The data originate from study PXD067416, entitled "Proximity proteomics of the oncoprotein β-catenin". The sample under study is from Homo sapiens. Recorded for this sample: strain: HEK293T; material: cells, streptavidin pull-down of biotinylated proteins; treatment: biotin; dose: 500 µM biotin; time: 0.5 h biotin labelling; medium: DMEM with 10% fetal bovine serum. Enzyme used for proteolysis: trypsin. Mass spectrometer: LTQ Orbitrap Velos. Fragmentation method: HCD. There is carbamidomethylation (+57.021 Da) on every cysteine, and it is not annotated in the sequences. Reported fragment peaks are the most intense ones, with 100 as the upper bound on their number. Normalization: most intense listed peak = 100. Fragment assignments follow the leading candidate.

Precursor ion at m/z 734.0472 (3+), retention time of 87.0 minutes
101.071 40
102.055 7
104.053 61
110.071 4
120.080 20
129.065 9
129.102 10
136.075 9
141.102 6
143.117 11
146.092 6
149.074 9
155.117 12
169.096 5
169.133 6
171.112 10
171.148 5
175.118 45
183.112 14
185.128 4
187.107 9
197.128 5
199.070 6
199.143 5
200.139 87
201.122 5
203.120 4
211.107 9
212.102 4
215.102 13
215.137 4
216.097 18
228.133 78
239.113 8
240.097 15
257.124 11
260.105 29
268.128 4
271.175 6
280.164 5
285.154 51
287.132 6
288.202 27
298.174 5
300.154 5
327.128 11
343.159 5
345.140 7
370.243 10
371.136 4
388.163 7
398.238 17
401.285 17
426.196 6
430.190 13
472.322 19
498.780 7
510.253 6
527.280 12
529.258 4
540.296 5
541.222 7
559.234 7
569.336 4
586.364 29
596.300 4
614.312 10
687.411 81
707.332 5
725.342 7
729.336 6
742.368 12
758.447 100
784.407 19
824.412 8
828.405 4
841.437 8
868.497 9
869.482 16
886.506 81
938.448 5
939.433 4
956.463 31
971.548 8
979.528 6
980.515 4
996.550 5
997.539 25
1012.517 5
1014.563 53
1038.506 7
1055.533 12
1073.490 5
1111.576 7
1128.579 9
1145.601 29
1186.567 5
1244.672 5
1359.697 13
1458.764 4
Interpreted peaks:
| m/z | ion |
|---|---|
| 175.118 | y1 |
| 288.202 | y2 |
| 401.285 | y3 |
| 996.550 | b7 |
| 498.780 | b7^2 |
| 271.175 | y2-NH3 |
| 828.405 | y7-NH3 |
| 956.463 | y8-NH3 |
| 1186.567 | y11-H2O |
| 979.528 | b7-NH3 |
| 101.071 | imm(Q) |
| 102.055 | imm(E) |
Match: TWPRRIWGSSQDEAELIR
Conf.: very likely
Modified residues: none; Molecular formula: C97H150N30O29; Theoretical neutral mass: 2199.1185 Da; Mass error: +0.6 ppm; Intensity explained: 13%; Bonds covered: 4 of 17; From protein: Isoform 2 of Epidermal growth factor receptor kinase substrate 8-like protein 1 (EPS8L1, Q8TE68-2); Location: 4-21; Taxon: Homo sapiens; Observed mass: 2199.120 Da